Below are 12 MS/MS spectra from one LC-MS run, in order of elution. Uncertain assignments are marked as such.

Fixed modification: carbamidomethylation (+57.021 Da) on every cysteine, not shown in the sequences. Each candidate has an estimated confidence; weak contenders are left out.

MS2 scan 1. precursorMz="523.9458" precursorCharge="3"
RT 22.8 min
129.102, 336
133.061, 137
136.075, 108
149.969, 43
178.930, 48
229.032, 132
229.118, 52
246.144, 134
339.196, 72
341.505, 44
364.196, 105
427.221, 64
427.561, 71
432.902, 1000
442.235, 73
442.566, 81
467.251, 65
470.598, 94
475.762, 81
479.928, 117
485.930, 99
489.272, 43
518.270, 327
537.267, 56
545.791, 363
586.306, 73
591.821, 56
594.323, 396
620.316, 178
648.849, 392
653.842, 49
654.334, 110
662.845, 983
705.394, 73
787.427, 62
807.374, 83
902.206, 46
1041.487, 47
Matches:
  KRGYDVTRNPHLN - 90%
Elemental formula: C67H108N24O20; Mass error: -1.0 ppm; Share of listed intensity explained: 47%; Precursor neutral mass: 1568.816 Da
Explained peaks:
662.845 → b11++
594.323 → b10++
545.791 → b9++
518.270 → precursor-NH3+++
620.316 → b5
133.061 → y1
246.144 → y2
654.334 → b11-NH3++
136.075 → Y immonium
475.762 → y8++
467.251 → y8-NH3++
229.118 → y2-NH3
653.842 → b11-H2O++

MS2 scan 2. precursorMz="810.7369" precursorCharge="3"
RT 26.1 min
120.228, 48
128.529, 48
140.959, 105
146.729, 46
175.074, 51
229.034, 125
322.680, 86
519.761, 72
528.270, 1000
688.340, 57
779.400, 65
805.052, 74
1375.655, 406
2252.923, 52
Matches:
  KLGRCESQSTLDPGAGEARAGGGR - 60%
Precursor neutral mass: 2429.189 Da
Explained peaks:
528.270 → y12++
1375.655 → b12
322.680 → y7++
805.052 → precursor-NH3+++
519.761 → y12-NH3++
688.340 → b12++

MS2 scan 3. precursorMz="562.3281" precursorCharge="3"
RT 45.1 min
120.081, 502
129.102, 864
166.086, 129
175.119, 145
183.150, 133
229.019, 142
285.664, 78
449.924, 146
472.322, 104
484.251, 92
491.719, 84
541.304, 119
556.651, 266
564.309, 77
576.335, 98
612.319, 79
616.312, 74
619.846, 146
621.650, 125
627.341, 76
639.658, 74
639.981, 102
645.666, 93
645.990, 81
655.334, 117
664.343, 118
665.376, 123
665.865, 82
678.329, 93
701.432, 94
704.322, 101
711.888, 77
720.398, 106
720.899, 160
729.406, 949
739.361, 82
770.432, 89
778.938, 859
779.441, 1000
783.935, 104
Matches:
  KVQTRLEETQALLR - 90%
Elemental formula: C72H129N23O23; Mass error: -0.4 ppm; Share of listed intensity explained: 49%; Precursor neutral mass: 1683.962 Da
Explained peaks:
779.441 → y13++ isotope
729.406 → y12++
778.938 → y13++
556.651 → precursor-NH3+++
720.899 → y12-NH3++
175.119 → y1
665.376 → y11++
720.398 → y12-H2O++
472.322 → y4
701.432 → y6
770.432 → y13-NH3++

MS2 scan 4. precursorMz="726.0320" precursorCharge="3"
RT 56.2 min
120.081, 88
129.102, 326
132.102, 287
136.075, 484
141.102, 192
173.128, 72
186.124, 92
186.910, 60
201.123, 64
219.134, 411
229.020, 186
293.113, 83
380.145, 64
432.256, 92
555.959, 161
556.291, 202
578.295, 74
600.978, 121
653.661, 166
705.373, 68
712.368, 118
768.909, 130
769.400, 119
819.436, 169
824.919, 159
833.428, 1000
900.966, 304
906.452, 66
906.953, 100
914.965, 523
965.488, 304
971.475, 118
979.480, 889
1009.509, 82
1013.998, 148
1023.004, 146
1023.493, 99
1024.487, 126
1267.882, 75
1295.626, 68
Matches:
  KEEERPQIRGAELEYESL - 90%
Elemental formula: C93H150N26O34; Mass error: -3.0 ppm; Share of listed intensity explained: 60%; Precursor neutral mass: 2175.074 Da
Explained peaks:
833.428 → b14++
979.480 → b16++
914.965 → b15++
136.075 → Y immonium
219.134 → y2
132.102 → y1
824.919 → b14-NH3++
1013.998 → b17-H2O++
1023.004 → b17++
768.909 → b13++
1024.487 → y17++
712.368 → b12++
906.953 → b15-NH3++ isotope
293.113 → internal EY
906.452 → b15-NH3++
201.123 → y2-H2O
380.145 → internal YES

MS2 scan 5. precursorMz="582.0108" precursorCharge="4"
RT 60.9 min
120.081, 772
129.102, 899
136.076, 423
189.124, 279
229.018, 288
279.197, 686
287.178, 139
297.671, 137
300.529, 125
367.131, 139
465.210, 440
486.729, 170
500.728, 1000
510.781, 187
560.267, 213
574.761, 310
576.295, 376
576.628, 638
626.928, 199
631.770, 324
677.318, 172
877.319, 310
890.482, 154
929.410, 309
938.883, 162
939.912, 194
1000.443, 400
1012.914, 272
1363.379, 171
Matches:
  KSGEHDFGAAFDGDGDRNM[Oxidation]ILG - 60%
Precursor neutral mass: 2324.014 Da
Explained peaks:
500.728 → b10++
120.081 → F immonium
465.210 → b9++
1000.443 → b10
631.770 → b12++
929.410 → b9
189.124 → y2
938.883 → b18++

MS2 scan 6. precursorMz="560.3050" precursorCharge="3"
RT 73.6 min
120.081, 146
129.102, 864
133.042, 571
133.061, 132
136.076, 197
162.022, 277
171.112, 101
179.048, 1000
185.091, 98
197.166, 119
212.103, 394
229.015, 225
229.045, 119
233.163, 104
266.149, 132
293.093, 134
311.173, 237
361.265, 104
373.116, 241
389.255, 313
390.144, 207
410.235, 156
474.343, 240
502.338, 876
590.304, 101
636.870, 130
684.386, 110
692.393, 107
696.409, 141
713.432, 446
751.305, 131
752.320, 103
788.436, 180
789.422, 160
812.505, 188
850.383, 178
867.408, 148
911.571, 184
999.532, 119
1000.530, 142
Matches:
  KFIIPNVVKYSPNC - 99%
Elemental formula: C78H123N19O20S; Mass error: +1.1 ppm; Share of listed intensity explained: 65%; Precursor neutral mass: 1677.893 Da
Explained peaks:
179.048 → y1
502.338 → b4
133.042 → C(cam) immonium
713.432 → b6
212.103 → internal PN
389.255 → b3
373.116 → y3-NH3
474.343 → a4
311.173 → internal PNV
390.144 → y3
136.076 → Y immonium
812.505 → b7
911.571 → b8
850.383 → y7-NH3
867.408 → y7
120.081 → F immonium
696.409 → b6-NH3
293.093 → y2
751.305 → y6-NH3
636.870 → b11-NH3++
185.091 → internal SP

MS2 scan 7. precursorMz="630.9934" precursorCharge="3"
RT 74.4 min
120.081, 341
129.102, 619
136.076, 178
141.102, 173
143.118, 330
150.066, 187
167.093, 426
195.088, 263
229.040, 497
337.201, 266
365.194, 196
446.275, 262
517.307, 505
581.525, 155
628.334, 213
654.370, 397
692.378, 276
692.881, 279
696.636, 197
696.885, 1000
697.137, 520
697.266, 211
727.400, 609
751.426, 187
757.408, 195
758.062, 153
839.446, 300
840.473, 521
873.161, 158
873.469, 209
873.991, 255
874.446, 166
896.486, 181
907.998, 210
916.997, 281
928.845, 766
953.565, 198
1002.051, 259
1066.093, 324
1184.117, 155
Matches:
  KSDPSIVLLLQCDM[Oxidation]QK - 90%
Elemental formula: C80H139N21O27S2; Mass error: -0.4 ppm; Share of listed intensity explained: 19%; Precursor neutral mass: 1889.958 Da
Explained peaks:
129.102 → y1-H2O
727.400 → b7
840.473 → b8
628.334 → b6
697.266 → y5
953.565 → b9

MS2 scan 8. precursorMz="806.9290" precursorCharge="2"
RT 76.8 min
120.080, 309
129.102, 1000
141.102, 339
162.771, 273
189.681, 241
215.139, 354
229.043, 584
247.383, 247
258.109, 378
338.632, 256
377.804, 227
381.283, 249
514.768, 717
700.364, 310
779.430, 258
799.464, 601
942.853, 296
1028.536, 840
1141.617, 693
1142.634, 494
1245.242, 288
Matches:
  KGLATSLQNDLQEVP - 90%
Elemental formula: C69H117N19O25; Mass error: -2.1 ppm; Share of listed intensity explained: 36%; Precursor neutral mass: 1611.843 Da
Explained peaks:
1028.536 → b10
514.768 → b10++
1141.617 → b11
799.464 → b8
215.139 → y2

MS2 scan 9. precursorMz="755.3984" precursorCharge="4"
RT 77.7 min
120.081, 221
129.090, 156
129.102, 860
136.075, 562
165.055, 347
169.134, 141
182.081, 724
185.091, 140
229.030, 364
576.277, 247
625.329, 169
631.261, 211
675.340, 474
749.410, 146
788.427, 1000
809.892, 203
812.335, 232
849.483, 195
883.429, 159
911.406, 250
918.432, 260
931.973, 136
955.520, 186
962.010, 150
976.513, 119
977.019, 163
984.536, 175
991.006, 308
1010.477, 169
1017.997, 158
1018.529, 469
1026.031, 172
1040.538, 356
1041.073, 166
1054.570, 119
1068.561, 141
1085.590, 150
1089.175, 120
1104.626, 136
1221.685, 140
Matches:
  KFGNEVIPVTVTVKGQPDVVVKEDEEY - 90%
Elemental formula: C136H216N32O45; Mass error: +1.6 ppm; Share of listed intensity explained: 46%; Precursor neutral mass: 3017.564 Da
Explained peaks:
788.427 → b7
182.081 → y1
136.075 → Y immonium
675.340 → b6
911.406 → y7
576.277 → b5
812.335 → y6
120.081 → F immonium
849.483 → b16++
955.520 → b18++
984.536 → b9
1010.477 → y8
1017.997 → y18++
1085.590 → b10
1068.561 → b10-NH3

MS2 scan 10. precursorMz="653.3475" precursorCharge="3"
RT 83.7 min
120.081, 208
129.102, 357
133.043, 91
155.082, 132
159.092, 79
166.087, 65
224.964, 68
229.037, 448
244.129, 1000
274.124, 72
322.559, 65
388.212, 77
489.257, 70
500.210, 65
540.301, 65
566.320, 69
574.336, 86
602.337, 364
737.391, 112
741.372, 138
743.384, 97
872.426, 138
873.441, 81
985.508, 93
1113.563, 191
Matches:
  KSLCIPFKPLCELQPGA - 90%
Elemental formula: C88H144N22O24S2; Mass error: +2.1 ppm; Share of listed intensity explained: 50%; Precursor neutral mass: 1957.021 Da
Explained peaks:
244.129 → y3
602.337 → b5
120.081 → F immonium
155.082 → internal PG
737.391 → b12++
133.043 → C(cam) immonium
574.336 → a5
274.124 → internal LC
489.257 → b4

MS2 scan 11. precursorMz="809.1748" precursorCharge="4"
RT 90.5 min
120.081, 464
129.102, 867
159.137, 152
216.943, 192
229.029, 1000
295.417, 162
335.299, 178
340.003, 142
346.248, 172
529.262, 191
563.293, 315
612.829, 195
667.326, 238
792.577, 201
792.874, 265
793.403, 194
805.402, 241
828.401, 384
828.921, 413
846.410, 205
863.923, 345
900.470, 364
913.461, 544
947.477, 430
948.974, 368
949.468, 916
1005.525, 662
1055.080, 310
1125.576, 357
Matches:
  KLLEVSDDPQVLAVAAHDVGEYVRHYPRG - 90%
Elemental formula: C144H225N41O44; Mass error: +2.2 ppm; Share of listed intensity explained: 36%; Precursor neutral mass: 3232.670 Da
Explained peaks:
1005.525 → y18++
913.461 → y16++
828.401 → y14++
948.974 → y17++
900.470 → b8
1125.576 → b10
863.923 → y15++
563.293 → b10++
792.874 → y13++
612.829 → b11++

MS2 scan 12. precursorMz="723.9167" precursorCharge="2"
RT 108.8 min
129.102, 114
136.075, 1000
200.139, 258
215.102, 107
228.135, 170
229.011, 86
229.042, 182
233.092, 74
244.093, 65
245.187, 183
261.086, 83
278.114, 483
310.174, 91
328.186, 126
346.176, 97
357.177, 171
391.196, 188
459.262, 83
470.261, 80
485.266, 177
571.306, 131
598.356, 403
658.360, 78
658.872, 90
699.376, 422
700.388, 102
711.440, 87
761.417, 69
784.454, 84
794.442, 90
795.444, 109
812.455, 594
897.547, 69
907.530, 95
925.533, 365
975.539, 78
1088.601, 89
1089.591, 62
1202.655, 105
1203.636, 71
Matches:
  [Acetyl]-ATLKDQLIYNLL - 90%
Elemental formula: C67H111N15O20; Mass error: +4.1 ppm; Share of listed intensity explained: 73%; Precursor neutral mass: 1445.819 Da
Explained peaks:
136.075 → Y immonium
812.455 → b7
278.114 → internal YN
699.376 → b6
925.533 → b8
200.139 → internal NL-CO
391.196 → internal IYN
245.187 → y2
357.177 → internal DQL
228.135 → internal NL
571.306 → b5
328.186 → b3
215.102 → b2
1202.655 → b10
907.530 → b8-H2O
310.174 → b3-H2O
658.872 → y11-NH3++
794.442 → b7-H2O
1088.601 → b9
784.454 → a7
470.261 → internal DQLI
658.360 → b11++
897.547 → a8
244.093 → internal DQ

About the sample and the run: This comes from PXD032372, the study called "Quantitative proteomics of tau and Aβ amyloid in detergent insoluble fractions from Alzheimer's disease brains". Taxonomy: Homo sapiens. Conditions of this sample: material: frontal cortex; clinical group: Alzheimer's disease. Digestion was done with Lys-N. The peptide ions were fragmented by HCD; the mass spectrometer was Orbitrap Eclipse.